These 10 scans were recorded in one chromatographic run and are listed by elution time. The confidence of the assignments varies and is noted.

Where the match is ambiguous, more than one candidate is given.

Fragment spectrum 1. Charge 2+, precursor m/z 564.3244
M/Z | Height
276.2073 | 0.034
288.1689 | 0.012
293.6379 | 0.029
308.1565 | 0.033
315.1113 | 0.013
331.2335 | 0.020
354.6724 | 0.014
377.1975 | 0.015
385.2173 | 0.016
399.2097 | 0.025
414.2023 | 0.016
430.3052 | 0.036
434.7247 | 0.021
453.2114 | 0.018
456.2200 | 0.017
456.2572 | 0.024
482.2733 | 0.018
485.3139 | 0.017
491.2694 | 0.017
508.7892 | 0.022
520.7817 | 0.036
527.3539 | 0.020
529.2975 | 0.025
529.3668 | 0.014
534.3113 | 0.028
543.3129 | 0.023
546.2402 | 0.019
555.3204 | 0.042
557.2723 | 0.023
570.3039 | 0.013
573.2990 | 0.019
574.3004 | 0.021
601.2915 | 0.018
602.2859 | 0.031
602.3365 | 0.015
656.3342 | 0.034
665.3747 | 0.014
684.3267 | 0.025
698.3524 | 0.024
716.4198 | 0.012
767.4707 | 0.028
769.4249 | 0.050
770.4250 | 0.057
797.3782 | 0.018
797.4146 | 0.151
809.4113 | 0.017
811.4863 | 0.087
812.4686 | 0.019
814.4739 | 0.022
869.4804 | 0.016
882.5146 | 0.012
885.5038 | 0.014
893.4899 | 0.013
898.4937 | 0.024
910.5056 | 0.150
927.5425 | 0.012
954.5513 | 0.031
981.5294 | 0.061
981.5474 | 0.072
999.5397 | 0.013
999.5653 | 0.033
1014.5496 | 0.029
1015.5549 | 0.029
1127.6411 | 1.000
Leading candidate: ISDREPVLAK
P(correct): 99%
Other contenders: none close
Precursor mass error: -0.3 ppm | Cleavages seen: 7 of 9 | Measured neutral mass: 1126.634 Da | Residues the ladder does not order: D3-E5
Assigned peaks: precursor 1127.6411, b7 797.4146, b8 910.5056, b9 981.5294, precursor-H2O(2+) 555.3204, y4 430.3052, y9 1014.5496, y9 M+1 1015.5549, b7(2+) 399.2097, b6 698.3524, y3 331.2335, y5 527.3539, a5 573.2990, b5 601.2915, b9-H2O(2+) 482.2733, b9(2+) 491.2694, b8-NH3 893.4899, y8 927.5425

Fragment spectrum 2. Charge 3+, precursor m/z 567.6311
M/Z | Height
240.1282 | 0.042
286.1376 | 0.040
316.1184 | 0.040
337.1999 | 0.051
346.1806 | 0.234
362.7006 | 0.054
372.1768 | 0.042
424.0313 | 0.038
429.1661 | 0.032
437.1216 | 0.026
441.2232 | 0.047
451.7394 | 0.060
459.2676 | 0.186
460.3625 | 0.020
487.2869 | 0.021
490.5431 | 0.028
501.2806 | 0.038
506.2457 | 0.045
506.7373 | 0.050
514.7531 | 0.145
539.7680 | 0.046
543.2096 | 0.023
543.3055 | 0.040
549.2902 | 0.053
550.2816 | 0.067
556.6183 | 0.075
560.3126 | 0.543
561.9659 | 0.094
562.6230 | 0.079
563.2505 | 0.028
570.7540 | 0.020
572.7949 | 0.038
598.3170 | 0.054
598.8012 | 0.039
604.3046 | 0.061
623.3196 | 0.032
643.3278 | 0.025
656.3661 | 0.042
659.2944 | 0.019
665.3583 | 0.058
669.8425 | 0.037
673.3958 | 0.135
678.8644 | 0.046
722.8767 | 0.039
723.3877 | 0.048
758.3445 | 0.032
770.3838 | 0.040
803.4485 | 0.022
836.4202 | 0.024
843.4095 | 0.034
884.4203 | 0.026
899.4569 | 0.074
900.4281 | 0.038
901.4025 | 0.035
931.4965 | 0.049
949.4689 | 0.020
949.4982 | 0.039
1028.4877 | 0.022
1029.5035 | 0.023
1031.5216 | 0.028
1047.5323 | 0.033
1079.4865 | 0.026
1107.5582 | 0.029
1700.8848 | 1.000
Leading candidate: KETKPADEELTLGNR
P(correct): 99%
Other contenders: none close
Precursor mass error: -1.5 ppm | Cleavages seen: 7 of 14 | Measured neutral mass: 1699.871 Da | Residues the ladder does not order: K1-K4, P5-D7, G13-R15
Assigned peaks: precursor 1700.8848, y5 560.3126, y3 346.1806, y4 459.2676, b9(2+) 514.7531, y6 673.3958, precursor-NH3(3+) 561.9659, b8 899.4569, y10-H2O(2+) 550.2816, y6(2+) 337.1999, y8 931.4965, b8-H2O(2+) 441.2232, y6-NH3 656.3661, internal EEL 372.1768, y11-H2O(2+) 598.8012, b12-NH3(2+) 669.8425, y9-NH3 1029.5035, b9 1028.4877, b4 487.2869

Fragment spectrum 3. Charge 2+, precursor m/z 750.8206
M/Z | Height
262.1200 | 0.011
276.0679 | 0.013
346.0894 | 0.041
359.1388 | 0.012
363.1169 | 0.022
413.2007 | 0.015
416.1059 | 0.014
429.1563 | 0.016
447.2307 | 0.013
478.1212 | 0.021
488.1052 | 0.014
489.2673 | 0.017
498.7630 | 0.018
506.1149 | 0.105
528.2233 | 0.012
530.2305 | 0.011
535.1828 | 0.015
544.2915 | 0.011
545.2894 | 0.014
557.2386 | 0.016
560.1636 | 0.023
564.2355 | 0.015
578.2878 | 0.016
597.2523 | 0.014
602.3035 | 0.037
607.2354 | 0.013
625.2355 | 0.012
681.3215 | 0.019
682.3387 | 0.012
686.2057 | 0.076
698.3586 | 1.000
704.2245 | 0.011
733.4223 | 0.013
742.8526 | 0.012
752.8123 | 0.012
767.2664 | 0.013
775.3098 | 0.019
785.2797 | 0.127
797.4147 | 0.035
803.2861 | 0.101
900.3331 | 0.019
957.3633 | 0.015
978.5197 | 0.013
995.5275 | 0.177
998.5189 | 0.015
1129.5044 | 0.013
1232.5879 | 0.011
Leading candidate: DDDC[+57.0215]PTVPGPASNR
P(correct): 99%
Other contenders: none close
Precursor mass error: -2.9 ppm | Cleavages seen: 7 of 13 | Measured neutral mass: 1499.627 Da | Residues the ladder does not order: P5-T6, A11-R14
Assigned peaks: y7 698.3586, y10 995.5275, b7-H2O 785.2797, b4 506.1149, b7 803.2861, b6-H2O 686.2057, b3 346.0894, y8 797.4147, a4 478.1212, b8 900.3331, y7-NH3 681.3215, y10-H2O(2+) 489.2673, y11(2+) 578.2878, b9 957.3633, b4-H2O 488.1052, y4 447.2307, y10-NH3 978.5197, internal C[+57.0215]PT 359.1388, y5 544.2915, b6 704.2245

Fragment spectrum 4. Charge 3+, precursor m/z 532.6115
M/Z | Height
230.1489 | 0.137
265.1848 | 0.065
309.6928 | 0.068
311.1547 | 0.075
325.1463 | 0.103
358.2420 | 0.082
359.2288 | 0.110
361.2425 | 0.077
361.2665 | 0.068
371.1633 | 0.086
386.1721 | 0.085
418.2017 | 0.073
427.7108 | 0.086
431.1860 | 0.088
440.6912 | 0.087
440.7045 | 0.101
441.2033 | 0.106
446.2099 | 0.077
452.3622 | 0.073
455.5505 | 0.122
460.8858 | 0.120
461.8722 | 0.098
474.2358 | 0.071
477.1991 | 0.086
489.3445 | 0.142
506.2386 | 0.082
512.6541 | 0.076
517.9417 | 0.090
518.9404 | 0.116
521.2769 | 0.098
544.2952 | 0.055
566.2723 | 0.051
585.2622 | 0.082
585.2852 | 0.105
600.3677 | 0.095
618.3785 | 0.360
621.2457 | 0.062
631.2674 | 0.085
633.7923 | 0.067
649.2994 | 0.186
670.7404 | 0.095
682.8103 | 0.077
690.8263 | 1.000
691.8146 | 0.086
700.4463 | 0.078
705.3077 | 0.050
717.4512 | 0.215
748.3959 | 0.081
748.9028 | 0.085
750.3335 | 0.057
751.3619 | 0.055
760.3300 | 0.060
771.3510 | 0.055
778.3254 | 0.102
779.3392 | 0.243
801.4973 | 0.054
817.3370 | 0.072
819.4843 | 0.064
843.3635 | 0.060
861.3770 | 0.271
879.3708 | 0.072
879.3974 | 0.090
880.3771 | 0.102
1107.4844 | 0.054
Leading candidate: TDREFETVELTKK
P(correct): 90%
Other contenders: none close
Precursor mass error: -4.7 ppm | Cleavages seen: 5 of 12 | Measured neutral mass: 1594.813 Da | Residues the ladder does not order: T1-F5, L10-K13
Assigned peaks: y5 618.3785, b7-H2O 861.3770, y6 717.4512, b5 649.2994, y4 489.3445, y6(2+) 359.2288, b5(2+) 325.1463, b6 778.3254, y5-H2O 600.3677, b7 879.3974, b7-H2O(2+) 431.1860, y3-H2O 358.2420, y5(2+) 309.6928, b6-H2O 760.3300, b9 1107.4844

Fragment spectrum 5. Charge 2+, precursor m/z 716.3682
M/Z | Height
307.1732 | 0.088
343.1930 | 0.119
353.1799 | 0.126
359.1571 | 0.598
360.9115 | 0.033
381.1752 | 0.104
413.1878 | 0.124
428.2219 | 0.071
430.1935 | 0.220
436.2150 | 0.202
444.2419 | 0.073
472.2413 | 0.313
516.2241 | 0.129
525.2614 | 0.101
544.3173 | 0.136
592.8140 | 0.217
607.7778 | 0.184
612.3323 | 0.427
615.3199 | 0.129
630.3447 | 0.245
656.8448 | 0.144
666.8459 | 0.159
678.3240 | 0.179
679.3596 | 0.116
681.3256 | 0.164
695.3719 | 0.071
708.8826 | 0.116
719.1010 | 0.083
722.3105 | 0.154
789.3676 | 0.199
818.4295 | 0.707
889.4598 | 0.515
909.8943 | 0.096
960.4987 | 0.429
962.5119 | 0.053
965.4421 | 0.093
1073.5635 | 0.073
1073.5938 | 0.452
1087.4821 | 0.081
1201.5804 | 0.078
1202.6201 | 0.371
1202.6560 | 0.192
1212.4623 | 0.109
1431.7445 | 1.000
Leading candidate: KDDINQLMNNVK
P(correct): 60%
Other contenders: anything else (prob. 40%)
Measured neutral mass: 1430.722 Da
Assigned peaks: b3 359.1571, y8 960.4987, b4 472.2413, y3-NH3 343.1930, a4 444.2419, y9 1073.5635

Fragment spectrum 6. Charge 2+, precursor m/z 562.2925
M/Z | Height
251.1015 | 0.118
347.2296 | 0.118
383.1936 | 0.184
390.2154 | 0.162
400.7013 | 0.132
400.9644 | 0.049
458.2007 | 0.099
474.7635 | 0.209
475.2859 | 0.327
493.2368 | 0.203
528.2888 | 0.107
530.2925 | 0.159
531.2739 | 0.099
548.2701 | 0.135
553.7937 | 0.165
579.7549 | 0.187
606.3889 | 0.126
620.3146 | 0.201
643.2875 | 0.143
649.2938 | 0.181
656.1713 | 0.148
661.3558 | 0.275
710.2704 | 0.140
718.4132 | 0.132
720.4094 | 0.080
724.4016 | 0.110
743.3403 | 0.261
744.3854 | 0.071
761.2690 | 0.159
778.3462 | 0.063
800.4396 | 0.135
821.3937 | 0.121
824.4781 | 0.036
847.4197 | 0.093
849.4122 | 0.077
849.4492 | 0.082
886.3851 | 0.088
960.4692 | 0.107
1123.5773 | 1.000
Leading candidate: [-17.0265]-QFFDKQTVK
P(correct): 90%
Other contenders: none close
Precursor mass error: -0.5 ppm | Cleavages seen: 3 of 8 | Measured neutral mass: 1122.570 Da | Residues the ladder does not order: Q1-F3, D4-K5, T7-K9
Assigned peaks: precursor 1123.5773, y4 475.2859, b5 649.2938, y6 718.4132, y3 347.2296

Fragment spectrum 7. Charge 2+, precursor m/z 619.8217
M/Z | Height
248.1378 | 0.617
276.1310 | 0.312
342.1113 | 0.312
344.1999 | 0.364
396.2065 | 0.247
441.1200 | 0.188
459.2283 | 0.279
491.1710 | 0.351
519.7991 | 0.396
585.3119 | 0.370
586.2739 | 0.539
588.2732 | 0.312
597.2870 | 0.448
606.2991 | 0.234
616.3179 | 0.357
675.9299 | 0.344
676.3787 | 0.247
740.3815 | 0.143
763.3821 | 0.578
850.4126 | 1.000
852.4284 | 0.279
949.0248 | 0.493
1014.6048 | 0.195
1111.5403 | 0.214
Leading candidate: QFISFFGQHK
P(correct): 90%
Other contenders: none close
Precursor mass error: +3.6 ppm | Cleavages seen: 4 of 9 | Measured neutral mass: 1237.629 Da | Residues the ladder does not order: Q1-F2, F6-K10
Assigned peaks: y7 850.4126, a2 248.1378, y6 763.3821, y5 616.3179, b2 276.1310, b4-NH3 459.2283, b5-NH3 606.2991

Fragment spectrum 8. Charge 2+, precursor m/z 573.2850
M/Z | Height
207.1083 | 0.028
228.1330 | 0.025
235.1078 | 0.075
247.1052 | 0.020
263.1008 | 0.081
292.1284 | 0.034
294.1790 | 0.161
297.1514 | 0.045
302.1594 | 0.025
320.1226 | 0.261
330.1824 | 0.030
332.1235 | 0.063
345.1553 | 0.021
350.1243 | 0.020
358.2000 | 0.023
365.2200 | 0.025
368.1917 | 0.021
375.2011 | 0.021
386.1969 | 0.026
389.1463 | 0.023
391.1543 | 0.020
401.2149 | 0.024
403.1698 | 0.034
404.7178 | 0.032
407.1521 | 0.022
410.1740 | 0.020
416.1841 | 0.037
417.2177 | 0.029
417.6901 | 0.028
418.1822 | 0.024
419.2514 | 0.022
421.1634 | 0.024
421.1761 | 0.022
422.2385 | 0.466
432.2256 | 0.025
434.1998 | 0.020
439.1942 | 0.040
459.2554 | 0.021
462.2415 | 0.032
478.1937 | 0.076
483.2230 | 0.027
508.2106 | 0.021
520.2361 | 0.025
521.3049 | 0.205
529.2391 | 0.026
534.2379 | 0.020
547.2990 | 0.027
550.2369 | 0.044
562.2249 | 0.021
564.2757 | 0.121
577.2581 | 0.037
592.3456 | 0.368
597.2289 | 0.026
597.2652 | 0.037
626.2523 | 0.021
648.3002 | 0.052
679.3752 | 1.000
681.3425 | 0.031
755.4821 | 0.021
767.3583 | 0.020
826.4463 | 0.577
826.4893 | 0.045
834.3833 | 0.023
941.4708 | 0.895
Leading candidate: GFDFSAVGAFK
P(correct): 99%
Other contenders: none close
Precursor mass error: +0.1 ppm | Cleavages seen: 8 of 10 | Measured neutral mass: 1144.555 Da | Residues the ladder does not order: G1-F2, F10-K11
Assigned peaks: y7 679.3752, y9 941.4708, y8 826.4463, y4 422.2385, y6 592.3456, b3 320.1226, y5 521.3049, y2 294.1790, precursor-H2O(2+) 564.2757, internal FD 263.1008, internal FS 235.1078, a3 292.1284, y8-H2O(2+) 404.7178, y9-H2O(2+) 462.2415, internal AVG 228.1330, y3 365.2200, b9-H2O 834.3833, internal VGAF 375.2011

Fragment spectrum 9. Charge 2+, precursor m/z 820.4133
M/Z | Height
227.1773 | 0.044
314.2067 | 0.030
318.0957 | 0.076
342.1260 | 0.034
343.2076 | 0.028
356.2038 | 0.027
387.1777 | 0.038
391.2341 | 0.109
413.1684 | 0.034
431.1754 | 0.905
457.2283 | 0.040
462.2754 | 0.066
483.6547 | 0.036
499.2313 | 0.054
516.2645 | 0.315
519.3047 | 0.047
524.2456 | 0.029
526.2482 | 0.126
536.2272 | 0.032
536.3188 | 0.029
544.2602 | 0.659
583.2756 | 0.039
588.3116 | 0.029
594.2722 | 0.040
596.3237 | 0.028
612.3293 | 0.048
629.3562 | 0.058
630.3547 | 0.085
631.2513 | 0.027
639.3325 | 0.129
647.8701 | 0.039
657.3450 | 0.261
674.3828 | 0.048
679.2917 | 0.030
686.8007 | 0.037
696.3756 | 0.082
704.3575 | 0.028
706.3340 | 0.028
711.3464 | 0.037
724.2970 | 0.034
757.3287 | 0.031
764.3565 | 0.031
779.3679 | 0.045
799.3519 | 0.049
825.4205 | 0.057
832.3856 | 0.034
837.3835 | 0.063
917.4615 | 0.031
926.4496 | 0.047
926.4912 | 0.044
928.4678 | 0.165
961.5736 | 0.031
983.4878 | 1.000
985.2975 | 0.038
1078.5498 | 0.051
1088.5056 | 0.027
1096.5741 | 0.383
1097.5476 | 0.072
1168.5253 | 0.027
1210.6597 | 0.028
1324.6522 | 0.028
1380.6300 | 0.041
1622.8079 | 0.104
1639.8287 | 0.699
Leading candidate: ISDDIIGTEYAAMLK
P(correct): 99%
Other contenders: none close
Precursor mass error: -3.3 ppm | Cleavages seen: 9 of 14 | Measured neutral mass: 1638.812 Da | Residues the ladder does not order: I1-D4, Y10-A11, L14-K15
Assigned peaks: y9 983.4878, b4 431.1754, precursor 1639.8287, b5 544.2602, y10 1096.5741, a5 516.2645, b6 657.3450, b6-H2O 639.3325, b5-H2O 526.2482, y3 391.2341, y6 696.3756, internal SDD 318.0957, y4 462.2754, y7 825.4205, y10-H2O 1078.5498, y8 926.4496, internal II 227.1773, b13 1380.6300, internal DDII 457.2283, y13-H2O(2+) 711.3464, b4-H2O 413.1684, y11-H2O(2+) 596.3237

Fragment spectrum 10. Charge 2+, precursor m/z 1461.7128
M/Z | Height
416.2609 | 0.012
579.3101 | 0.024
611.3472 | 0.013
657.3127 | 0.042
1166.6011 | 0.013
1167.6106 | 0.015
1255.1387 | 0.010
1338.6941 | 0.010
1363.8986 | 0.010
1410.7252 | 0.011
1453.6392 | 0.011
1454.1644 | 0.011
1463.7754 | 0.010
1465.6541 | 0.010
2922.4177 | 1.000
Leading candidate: ATQDQIPVEAITAAGYPYQYYYPATK
P(correct): 60%
Other contenders: anything else (prob. 40%)
Measured neutral mass: 2921.411 Da
Assigned peaks: precursor 2922.4177, b6 657.3127, y5 579.3101, b11 M+1 1167.6106, b11 1166.6011, b13 1338.6941

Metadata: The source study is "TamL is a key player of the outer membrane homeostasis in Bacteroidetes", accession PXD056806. Source species: Flavobacterium johnsoniae. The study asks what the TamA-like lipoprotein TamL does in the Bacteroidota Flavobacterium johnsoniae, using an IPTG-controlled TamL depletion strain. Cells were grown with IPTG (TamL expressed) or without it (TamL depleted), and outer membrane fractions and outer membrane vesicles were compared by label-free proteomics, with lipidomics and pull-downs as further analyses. Recorded for this sample: medium: CYE medium. Proteolytic enzyme: trypsin. Instrument = timsTOF Pro.